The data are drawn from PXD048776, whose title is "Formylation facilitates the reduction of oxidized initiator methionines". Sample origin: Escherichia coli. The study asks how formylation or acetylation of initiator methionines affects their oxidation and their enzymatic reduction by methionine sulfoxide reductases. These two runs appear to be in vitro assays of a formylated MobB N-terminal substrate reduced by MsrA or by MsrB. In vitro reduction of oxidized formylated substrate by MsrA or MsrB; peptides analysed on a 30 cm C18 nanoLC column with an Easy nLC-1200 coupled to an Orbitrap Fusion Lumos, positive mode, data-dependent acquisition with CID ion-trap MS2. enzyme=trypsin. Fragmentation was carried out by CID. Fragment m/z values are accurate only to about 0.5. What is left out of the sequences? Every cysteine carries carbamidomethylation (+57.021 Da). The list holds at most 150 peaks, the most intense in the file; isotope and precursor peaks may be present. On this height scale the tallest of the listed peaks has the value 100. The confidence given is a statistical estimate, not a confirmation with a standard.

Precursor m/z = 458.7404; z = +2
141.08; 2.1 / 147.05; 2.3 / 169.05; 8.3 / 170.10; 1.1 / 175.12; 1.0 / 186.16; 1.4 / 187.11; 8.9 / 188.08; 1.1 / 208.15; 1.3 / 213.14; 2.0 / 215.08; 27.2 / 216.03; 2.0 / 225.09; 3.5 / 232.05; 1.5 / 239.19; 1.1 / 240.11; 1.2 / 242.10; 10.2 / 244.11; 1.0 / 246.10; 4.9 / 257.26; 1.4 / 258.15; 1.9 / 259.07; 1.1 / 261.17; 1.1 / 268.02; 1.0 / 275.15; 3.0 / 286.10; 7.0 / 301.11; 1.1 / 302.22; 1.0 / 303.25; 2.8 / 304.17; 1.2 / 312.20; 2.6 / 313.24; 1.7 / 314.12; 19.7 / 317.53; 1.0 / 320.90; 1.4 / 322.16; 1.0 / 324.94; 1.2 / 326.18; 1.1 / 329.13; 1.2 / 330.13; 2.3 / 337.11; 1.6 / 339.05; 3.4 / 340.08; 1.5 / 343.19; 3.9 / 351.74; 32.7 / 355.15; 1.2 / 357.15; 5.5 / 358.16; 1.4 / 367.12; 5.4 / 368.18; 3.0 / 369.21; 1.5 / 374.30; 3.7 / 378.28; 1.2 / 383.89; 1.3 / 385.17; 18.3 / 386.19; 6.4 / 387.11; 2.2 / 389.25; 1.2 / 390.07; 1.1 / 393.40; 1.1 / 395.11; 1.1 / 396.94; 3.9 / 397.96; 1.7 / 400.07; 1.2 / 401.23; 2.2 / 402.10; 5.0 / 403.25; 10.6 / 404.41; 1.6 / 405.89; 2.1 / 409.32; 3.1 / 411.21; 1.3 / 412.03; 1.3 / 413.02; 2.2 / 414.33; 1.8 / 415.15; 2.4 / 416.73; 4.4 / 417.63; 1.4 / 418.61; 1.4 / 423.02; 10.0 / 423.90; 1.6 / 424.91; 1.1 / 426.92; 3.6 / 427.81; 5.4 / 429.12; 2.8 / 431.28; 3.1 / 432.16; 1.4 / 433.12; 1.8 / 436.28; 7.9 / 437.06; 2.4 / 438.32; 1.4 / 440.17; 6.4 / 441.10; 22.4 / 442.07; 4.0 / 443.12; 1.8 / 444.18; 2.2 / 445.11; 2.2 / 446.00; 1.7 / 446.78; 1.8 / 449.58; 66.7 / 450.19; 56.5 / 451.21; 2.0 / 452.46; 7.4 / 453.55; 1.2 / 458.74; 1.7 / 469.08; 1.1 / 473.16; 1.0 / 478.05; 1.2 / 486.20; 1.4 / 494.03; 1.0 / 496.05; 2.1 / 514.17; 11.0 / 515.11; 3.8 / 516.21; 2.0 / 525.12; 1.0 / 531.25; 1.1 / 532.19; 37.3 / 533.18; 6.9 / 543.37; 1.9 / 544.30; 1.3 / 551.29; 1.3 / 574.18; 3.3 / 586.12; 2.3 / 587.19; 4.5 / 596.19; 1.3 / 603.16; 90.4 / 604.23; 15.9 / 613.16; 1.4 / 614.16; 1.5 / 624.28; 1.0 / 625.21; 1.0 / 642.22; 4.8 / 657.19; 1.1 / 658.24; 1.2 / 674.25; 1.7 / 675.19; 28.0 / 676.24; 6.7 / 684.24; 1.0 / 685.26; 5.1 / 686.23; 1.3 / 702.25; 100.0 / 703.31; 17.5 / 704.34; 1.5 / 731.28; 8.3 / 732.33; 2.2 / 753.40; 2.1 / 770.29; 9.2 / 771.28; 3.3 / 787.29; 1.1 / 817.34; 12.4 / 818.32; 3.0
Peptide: VDVAEQQK
Conf.: near certain
Lower-ranked matches: none in contention
Mass error: +0.1 ppm
Explained intensity: 58%
Cleavages seen: 7 of 7
Source protein: Quinone oxidoreductase 1 (qorA, P28304)
Location: 294-301
Taxon: Escherichia coli
Stretches of unproven order: none
Fragment annotation: 147.05 y(1), 187.11 a(2), 215.08 b(2), 275.15 y(2), 286.10 a(3), 314.12 b(3), 351.74 y(6)^2, 357.15 a(4), 367.12 b(4)-H2O, 385.17 b(4) or y(3)-H2O, 403.25 y(3), 404.41 y(3) iso1, 449.58 prec-H2O^2, 514.17 b(5), 532.19 y(4), 533.18 y(4) iso1, 603.16 y(5), 604.23 y(5) iso1, 642.22 b(6), 685.26 y(6)-NH3, 686.23 y(6)-NH3 iso1, 702.25 y(6), 703.31 y(6) iso1, 770.29 b(7), 771.28 b(7) iso1, 817.34 y(7), 818.32 y(7) iso1